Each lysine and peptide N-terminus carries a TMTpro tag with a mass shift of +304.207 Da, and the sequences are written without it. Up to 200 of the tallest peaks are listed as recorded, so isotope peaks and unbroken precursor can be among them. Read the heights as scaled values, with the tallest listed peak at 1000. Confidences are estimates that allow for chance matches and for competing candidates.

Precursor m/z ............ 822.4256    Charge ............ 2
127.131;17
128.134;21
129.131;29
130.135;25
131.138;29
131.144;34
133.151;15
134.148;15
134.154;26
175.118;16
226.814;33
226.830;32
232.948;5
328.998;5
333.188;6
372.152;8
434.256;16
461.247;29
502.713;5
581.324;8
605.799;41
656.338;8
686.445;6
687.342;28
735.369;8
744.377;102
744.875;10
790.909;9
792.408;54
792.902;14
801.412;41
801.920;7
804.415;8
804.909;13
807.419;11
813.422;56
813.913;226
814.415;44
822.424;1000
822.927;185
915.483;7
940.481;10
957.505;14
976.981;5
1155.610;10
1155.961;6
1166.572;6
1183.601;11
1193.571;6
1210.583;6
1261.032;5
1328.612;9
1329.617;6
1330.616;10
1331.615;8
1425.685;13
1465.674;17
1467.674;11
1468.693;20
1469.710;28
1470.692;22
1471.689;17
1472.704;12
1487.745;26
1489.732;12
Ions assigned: 822.42 p++; 813.91 p-NH3++; 822.93 p++ iso1; 744.38 b_3; 813.42 p-H2O++; 814.42 p-NH3++ iso1; 605.80 y_10++; 801.41 b_4; 131.14 reporter; 461.25 y_4; 129.13 reporter; 131.14 reporter; 1469.71 b_10; 687.34 y_6; 134.15 reporter; 130.14 reporter; 128.13 reporter; 127.13 reporter; 434.26 b_1; 175.12 y_1; 134.15 reporter; 133.15 reporter; 957.51 b_5; 1183.60 b_7; 1155.61 a_7; 940.48 b_5-NH3; 735.37 b_10++; 581.32 b_2; 656.34 b_8++; 1166.57 b_7-NH3; 333.19 y_3; 1193.57 y_10-NH3; 1210.58 y_10
Interpretation: EFYGRPEQASR (confidence 0.99)
Monoisotopic mass: 1642.8388 Da
Precursor mass error: -1.3 ppm
Cleavages seen: 8 of 10
From protein: Trigger factor (tig, Q6MH01)
Residues: 394-404
Organism: Bdellovibrio bacteriovorus
Residues the ladder does not order: P6-E7, A9-S10

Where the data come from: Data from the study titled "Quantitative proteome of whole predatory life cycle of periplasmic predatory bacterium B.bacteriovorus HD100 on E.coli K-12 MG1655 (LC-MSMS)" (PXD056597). The biological source of the sample is Bdellovibrio bacteriovorus HD100. Recorded for this sample: strain: HD100 and K-12 MG1655; material: cell pellet; genotype: wild type; medium: Ca/HEPES buffer. Digestion of the proteins employed trypsin. Instrument for these spectra: Orbitrap Fusion Lumos.